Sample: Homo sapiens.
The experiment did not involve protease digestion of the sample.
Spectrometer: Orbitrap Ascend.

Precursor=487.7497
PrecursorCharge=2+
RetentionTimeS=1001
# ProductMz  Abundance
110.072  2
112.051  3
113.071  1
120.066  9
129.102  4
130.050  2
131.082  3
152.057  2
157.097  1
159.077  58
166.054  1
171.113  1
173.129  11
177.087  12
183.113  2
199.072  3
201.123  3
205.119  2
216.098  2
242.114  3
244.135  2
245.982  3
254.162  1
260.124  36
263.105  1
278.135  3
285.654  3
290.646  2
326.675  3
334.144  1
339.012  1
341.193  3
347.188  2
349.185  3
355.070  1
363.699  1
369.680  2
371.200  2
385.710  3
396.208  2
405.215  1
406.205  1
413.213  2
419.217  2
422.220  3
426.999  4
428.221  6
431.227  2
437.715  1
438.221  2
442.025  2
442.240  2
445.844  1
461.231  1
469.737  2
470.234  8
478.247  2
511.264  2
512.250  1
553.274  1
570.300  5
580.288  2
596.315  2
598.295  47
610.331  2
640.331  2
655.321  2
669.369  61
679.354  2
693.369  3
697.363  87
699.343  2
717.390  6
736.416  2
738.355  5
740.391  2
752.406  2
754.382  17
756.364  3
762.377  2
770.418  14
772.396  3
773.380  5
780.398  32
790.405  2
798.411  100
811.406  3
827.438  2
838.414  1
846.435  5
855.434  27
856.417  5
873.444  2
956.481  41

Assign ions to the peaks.
120.066: y1+
157.097: a2+
159.077: y2-H2O+
173.129: VT-CO internal
177.087: y2+
183.113: VT-H2O internal
201.123: VT internal
254.162: PR internal
260.124: y3-H2O+
278.135: y3+
290.646: b5-H2O++
341.193: b3+
349.185: b6++
419.217: b8-H2O++
428.221: b8++
442.240: a4+
470.234: b4+
511.264: PREQ internal
570.300: a5+
580.288: b5-H2O+
598.295: b5+
610.331: PREQV internal
669.369: a6+
679.354: b6-H2O+
697.363: b6+
770.418: a7+
772.396: y7-H2O+
773.380: y7-NH3+
780.398: b7-H2O+
790.405: y7+
798.411: b7+
827.438: a8+
838.414: b8-NH3+
855.434: b8+

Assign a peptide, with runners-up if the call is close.
SPREQVTGT
Match confidence: 0.99

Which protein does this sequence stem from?
TRAF3-interacting JNK-activating modulator (TRAF3IP3, Q9Y228), residues 111 to 119.

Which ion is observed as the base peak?
The ion at m/z 798.411 is b7+, corresponding to the first 7 residues (SPREQVT), charge 1+.